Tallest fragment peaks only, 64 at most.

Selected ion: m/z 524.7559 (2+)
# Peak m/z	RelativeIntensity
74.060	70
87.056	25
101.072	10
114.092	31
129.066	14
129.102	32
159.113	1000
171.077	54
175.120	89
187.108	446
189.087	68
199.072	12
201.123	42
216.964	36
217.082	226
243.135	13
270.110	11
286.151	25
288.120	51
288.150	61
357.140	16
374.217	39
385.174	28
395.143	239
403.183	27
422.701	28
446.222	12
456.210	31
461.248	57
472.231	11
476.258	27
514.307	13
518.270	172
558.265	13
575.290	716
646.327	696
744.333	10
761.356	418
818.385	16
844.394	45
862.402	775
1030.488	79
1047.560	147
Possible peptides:
1) SVTDAGGSAQR	99%
Modifications: none
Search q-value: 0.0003
Neutral mass: 1047.497 Da
Explained peaks:
y1 +R: 175.120
y3 +AQ: 374.217
y4 +S: 461.248
y5 +G: 518.270
y6 +G: 575.290
y7 +A: 646.327
y8 +D: 761.356
y9 +T: 862.402
b2 +SV: 187.108
b4 +TD: 403.183
y2-NH3: 286.151
y6-NH3: 558.265
y8-NH3: 744.333
y9-H2O: 844.394
y9-H2O 2+: 422.701
y10-H2O 2+: 472.231
b4-H2O: 385.174
b5-H2O: 456.210
a2: 159.113
internal AG: 129.066
internal TD-CO: 189.087
internal TD-H2O: 199.072
internal VT: 201.123
internal TD: 217.082
internal TDA-H2O: 270.110
internal TDA: 288.120
imm(T): 74.060
imm(Q): 101.072

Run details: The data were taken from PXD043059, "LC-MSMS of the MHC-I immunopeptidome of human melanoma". The specimen is from Homo sapiens. Data were acquired on peptides that had not been treated with a protease. What were the spectra measured on? orbitrap.